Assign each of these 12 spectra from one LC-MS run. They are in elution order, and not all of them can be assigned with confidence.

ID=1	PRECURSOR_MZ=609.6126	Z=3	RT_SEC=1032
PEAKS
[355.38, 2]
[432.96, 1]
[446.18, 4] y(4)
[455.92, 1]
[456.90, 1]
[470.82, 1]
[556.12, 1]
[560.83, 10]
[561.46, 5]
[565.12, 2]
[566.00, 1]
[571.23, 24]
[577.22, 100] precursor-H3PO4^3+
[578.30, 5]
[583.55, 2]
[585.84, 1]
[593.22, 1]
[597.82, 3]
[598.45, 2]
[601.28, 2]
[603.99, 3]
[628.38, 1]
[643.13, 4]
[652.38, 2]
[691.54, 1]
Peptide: (+229.16)-GTLGSSGSSGGS(+79.97)HPSSR, probability 50% / (+229.16)-GTLGSSGSS(+79.97)GGSHPSSR, probability 10% / (+229.16)-GTLGSSGS(+79.97)SGGSHPSSR, probability 10% / (+229.16)-GTLGSS(+79.97)GSSGGSHPSSR, probability 5%
The doubt is over which residue is modified.
Measured neutral mass: 1825.816 Da

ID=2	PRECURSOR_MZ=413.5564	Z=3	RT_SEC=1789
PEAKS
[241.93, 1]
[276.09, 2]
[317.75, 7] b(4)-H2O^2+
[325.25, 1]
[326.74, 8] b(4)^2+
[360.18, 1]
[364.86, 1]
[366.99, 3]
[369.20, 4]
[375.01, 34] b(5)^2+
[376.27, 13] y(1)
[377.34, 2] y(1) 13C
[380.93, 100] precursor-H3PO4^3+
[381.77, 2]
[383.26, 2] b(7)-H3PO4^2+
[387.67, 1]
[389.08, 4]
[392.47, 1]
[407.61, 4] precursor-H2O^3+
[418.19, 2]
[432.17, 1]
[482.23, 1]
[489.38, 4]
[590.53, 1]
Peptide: (+229.16)-GPST(+79.97)PGGK(+229.16), probability 30% / (+229.16)-GPS(+79.97)TPGGK(+229.16), probability 25%
The doubt is over which residue is modified.
Measured neutral mass: 1237.647 Da

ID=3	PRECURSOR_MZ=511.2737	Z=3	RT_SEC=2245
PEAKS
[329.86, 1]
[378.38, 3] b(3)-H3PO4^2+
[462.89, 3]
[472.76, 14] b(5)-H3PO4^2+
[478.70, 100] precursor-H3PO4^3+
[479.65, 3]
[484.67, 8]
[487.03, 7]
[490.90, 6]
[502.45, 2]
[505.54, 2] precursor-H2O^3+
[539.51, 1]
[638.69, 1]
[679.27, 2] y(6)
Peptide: (+229.16)-K(+229.16)VS(+79.97)TSGQMR, probability 65% / (+229.16)-K(+229.16)VSTS(+79.97)GQMR, probability 15% / (+229.16)-K(+229.16)VST(+79.97)SGQMR, probability 5%
The doubt is over which residue is modified.
Measured neutral mass: 1530.799 Da

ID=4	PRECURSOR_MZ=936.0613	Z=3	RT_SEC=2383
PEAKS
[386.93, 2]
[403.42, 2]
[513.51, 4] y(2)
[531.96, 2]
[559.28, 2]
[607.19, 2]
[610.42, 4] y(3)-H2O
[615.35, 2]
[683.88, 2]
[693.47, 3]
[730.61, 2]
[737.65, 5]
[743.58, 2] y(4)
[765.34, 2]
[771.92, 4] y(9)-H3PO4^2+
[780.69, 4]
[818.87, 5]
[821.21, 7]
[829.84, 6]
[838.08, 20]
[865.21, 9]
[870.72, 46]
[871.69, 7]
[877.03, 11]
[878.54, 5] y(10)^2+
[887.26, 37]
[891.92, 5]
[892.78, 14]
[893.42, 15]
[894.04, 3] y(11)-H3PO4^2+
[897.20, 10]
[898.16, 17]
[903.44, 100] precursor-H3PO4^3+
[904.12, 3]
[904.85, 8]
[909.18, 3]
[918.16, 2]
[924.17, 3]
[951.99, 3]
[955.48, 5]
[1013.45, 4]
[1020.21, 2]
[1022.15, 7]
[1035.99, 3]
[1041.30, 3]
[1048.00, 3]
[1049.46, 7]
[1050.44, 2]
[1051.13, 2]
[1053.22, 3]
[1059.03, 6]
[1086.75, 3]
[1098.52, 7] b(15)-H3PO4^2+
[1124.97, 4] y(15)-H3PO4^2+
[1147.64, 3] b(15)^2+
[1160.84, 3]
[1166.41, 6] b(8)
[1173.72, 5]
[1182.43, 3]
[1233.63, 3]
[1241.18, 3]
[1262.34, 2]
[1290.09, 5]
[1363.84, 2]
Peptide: (+229.16)-DDSHS(+79.97)AEDS(+79.97)EDEK(+229.16)DDHK(+229.16), probability 55% / (+229.16)-DDS(+79.97)HSAEDS(+79.97)EDEK(+229.16)DDHK(+229.16), probability 40%
The doubt is over which residue is modified.
Measured neutral mass: 2805.162 Da

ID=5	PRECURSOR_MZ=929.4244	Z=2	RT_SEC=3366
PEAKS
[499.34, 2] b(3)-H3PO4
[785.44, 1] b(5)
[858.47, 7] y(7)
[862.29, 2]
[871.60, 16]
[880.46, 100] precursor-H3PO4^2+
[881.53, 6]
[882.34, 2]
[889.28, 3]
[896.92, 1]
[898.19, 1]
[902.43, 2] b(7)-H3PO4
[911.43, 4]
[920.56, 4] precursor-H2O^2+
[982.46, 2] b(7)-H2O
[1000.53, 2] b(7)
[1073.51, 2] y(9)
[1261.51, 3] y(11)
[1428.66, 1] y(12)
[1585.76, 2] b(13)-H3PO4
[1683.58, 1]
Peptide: (+229.16)-TVS(+79.97)TSSQPEENVDR, probability 75% / (+229.16)-T(+79.97)VSTSSQPEENVDR, probability 10%
The doubt is over which residue is modified.
Measured neutral mass: 1856.834 Da

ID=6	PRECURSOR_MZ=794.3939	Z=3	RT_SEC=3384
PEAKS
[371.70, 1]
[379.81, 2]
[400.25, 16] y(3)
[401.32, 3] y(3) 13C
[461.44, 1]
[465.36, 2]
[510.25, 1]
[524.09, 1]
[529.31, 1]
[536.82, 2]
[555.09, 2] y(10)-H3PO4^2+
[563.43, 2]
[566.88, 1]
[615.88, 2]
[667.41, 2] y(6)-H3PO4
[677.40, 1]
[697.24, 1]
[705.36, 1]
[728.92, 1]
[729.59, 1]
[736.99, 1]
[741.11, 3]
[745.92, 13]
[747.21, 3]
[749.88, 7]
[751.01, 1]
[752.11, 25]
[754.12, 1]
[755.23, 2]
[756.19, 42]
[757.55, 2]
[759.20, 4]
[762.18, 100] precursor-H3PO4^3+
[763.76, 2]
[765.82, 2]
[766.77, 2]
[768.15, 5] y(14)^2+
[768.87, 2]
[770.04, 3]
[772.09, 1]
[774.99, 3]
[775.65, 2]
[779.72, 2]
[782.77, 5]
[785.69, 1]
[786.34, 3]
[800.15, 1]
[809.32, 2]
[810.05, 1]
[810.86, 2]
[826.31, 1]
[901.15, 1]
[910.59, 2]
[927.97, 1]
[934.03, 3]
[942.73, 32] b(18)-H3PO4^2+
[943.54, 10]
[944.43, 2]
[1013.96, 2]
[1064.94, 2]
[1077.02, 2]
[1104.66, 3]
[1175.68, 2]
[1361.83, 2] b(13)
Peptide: (+229.16)-TVVSSGSAAGEGEVRPST(+79.97)PQR, probability 80% / (+229.16)-TVVSSGSAAGEGEVRPS(+79.97)TPQR, probability 5%
The doubt is over which residue is modified.
Measured neutral mass: 2380.160 Da

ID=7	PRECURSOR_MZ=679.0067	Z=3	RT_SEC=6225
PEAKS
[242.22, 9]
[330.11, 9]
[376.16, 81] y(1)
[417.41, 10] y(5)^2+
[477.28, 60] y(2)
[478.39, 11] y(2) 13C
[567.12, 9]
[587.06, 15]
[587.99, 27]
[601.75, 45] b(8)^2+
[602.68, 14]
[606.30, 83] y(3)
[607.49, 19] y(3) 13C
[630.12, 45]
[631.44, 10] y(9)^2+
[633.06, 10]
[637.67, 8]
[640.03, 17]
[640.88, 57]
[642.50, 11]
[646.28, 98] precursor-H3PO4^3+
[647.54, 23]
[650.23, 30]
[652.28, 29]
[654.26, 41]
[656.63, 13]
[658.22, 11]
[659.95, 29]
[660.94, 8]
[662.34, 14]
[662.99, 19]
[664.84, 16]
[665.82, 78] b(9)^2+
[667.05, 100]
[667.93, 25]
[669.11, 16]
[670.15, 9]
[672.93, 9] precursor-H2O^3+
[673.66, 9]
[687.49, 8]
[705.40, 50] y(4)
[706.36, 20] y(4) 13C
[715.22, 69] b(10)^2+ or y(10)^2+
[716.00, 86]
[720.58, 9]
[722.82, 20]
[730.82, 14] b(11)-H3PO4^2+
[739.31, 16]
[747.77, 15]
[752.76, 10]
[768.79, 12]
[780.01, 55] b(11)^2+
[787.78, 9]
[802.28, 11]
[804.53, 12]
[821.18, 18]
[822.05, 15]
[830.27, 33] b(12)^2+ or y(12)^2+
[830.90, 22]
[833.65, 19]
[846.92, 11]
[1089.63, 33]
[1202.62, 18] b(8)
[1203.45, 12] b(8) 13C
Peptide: (+229.16)-M(+15.99)ETS(+79.97)VSEIQVETK(+229.16), probability 45% / (+229.16)-M(+15.99)ET(+79.97)SVSEIQVETK(+229.16), probability 35% / (+229.16)-M(+15.99)ETSVS(+79.97)EIQVETK(+229.16), probability 20%
The doubt is over which residue is modified.
Measured neutral mass: 2033.998 Da

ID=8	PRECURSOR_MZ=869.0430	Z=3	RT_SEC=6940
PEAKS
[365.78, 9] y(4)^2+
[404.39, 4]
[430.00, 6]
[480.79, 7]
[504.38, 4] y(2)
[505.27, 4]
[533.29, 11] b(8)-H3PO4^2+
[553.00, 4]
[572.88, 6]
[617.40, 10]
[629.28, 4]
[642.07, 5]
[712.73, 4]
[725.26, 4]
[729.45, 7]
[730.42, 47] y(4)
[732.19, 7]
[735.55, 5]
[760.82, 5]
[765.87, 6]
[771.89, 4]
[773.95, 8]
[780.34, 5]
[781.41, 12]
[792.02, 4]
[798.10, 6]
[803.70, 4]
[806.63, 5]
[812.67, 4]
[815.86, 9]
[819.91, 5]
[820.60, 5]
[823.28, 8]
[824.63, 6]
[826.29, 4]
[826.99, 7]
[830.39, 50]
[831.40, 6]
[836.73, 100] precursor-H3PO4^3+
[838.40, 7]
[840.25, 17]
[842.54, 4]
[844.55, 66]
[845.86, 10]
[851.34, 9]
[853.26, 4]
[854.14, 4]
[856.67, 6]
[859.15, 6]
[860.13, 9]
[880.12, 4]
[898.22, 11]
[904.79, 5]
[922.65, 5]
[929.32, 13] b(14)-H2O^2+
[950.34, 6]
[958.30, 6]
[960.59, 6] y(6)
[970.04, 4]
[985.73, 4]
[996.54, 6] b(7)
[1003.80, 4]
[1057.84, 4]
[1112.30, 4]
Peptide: (+229.16)-SSPAYC(+57.02)TS(+79.97)SS(+79.97)DITEPEQK(+229.16), probability 30% / (+229.16)-SSPAYC(+57.02)TS(+79.97)S(+79.97)SDITEPEQK(+229.16), probability 15% / (+229.16)-SSPAYC(+57.02)TSS(+79.97)S(+79.97)DITEPEQK(+229.16), probability 15% / (+229.16)-SSPAYC(+57.02)T(+79.97)SSS(+79.97)DITEPEQK(+229.16), probability 10%
The doubt is over which residue is modified.
Measured neutral mass: 2604.107 Da

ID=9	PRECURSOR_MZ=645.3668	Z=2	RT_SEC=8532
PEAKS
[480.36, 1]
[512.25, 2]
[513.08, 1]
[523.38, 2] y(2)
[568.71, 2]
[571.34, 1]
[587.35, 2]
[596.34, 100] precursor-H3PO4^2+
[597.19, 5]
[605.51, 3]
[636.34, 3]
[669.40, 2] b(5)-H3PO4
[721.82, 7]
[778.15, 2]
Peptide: (+229.16)-IS(+79.97)SGLFK(+229.16), probability 45% / (+229.16)-ISS(+79.97)GLFK(+229.16), probability 40%
The doubt is over which residue is modified.
Measured neutral mass: 1288.719 Da

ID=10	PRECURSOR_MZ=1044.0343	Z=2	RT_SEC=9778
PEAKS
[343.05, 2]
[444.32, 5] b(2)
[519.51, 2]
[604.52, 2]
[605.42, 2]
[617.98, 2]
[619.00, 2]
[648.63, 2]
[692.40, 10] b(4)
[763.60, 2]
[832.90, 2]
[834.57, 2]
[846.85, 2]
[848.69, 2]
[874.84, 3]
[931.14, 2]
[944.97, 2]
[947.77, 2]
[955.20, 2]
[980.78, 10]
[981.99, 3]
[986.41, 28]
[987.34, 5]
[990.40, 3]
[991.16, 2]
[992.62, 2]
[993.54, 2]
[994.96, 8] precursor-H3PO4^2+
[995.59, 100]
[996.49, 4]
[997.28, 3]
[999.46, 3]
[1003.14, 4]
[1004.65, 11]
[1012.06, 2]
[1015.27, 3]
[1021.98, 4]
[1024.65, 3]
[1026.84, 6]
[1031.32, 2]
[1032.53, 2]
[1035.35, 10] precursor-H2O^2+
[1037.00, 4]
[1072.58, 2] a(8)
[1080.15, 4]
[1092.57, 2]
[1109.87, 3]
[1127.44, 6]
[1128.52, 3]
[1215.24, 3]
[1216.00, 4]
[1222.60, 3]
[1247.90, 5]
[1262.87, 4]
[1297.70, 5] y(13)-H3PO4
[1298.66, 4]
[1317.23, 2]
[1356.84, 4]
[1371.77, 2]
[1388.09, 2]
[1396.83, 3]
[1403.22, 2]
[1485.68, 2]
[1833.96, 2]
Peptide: (+229.16)-ITFTPS(+79.97)SGISSEVTVPR, probability 35% / (+229.16)-ITFTPSS(+79.97)GISSEVTVPR, probability 30% / (+229.16)-ITFTPSSGISS(+79.97)EVTVPR, probability 10% / (+229.16)-ITFTPSSGIS(+79.97)SEVTVPR, probability 10%
The doubt is over which residue is modified.
Measured neutral mass: 2086.054 Da

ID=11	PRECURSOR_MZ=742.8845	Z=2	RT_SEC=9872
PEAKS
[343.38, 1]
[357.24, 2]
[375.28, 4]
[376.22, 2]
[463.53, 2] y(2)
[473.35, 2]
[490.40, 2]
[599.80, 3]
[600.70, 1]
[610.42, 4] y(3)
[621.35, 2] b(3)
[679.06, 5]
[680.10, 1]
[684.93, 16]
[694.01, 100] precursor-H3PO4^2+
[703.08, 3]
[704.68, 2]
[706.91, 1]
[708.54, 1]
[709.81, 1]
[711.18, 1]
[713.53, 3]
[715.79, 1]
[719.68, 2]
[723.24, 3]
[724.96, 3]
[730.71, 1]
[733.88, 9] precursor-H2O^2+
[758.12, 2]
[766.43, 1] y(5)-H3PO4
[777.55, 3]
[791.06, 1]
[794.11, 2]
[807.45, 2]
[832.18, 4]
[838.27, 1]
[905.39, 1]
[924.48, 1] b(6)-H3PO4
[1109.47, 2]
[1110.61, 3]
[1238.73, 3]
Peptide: (+229.16)-LFMSS(+79.97)FSK(+229.16), probability 85% / (+229.16)-LFMS(+79.97)SFSK(+229.16), probability 10%
The doubt is over which residue is modified.
Mods: a TMT 6/10/11-plex tag on the N-terminus, phosphorylation on S5 and a TMT 6/10/11-plex tag on K8
Precursor error: -0.5 ppm
Measured neutral mass: 1483.754 Da
Stretches of unproven order: L1-M3, S4-S5, S7-K8

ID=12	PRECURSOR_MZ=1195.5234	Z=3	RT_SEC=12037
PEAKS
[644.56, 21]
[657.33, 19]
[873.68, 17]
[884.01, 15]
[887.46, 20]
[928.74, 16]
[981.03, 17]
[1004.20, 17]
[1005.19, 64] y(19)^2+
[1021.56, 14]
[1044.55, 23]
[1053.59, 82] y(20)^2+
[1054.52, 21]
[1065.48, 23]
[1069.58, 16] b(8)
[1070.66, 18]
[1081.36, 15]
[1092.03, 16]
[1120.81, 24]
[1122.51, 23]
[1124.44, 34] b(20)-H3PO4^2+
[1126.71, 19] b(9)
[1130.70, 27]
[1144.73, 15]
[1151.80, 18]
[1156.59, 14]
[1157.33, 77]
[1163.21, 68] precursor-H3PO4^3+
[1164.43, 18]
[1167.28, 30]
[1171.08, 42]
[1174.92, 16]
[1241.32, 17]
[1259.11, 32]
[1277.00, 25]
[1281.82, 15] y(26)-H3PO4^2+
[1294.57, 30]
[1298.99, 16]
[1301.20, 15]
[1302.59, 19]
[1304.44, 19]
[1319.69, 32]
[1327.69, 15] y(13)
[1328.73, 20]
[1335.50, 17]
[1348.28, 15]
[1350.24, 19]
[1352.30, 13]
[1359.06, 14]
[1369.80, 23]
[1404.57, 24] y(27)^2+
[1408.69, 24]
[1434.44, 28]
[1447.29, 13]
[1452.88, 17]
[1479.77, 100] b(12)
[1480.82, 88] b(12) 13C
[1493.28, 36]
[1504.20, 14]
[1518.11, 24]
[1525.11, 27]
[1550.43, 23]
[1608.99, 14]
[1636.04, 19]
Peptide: (+229.16)-SGAWFFGSGPQQPS(+79.97)QDGTLSDT(+79.97)ATGAGSEVPR, probability 15% / (+229.16)-SGAWFFGSGPQQPS(+79.97)QDGTLS(+79.97)DTATGAGSEVPR, probability 15% / (+229.16)-SGAWFFGSGPQQPS(+79.97)QDGTLSDTATGAGS(+79.97)EVPR, probability 10% / (+229.16)-SGAWFFGSGPQQPS(+79.97)QDGTLSDTAT(+79.97)GAGSEVPR, probability 10%
The doubt is over which residue is modified.
Measured neutral mass: 3583.548 Da

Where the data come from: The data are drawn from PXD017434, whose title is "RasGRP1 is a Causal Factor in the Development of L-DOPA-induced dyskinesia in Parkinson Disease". Sample: Mus musculus. The study asks how striatal RasGRP1 contributes to L-DOPA-induced dyskinesia in a 6-hydroxydopamine lesioned mouse model of Parkinson disease. Striatum from wild type and RasGRP1 knockout mice treated with L-DOPA was analysed by TMT-labelled phosphoproteomics, with both genotypes multiplexed in each plex. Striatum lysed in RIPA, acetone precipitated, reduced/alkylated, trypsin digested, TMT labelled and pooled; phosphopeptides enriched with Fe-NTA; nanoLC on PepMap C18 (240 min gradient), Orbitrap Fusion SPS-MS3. Conditions of this sample: material: striatum; treatment: L-DOPA; extract: phosphopeptide enrichment (Fe-NTA). Digestion protease: trypsin. Precursors were fragmented using CID; instrument: Orbitrap Fusion. Fragment masses are of low resolution, good to about 0.5 m/z.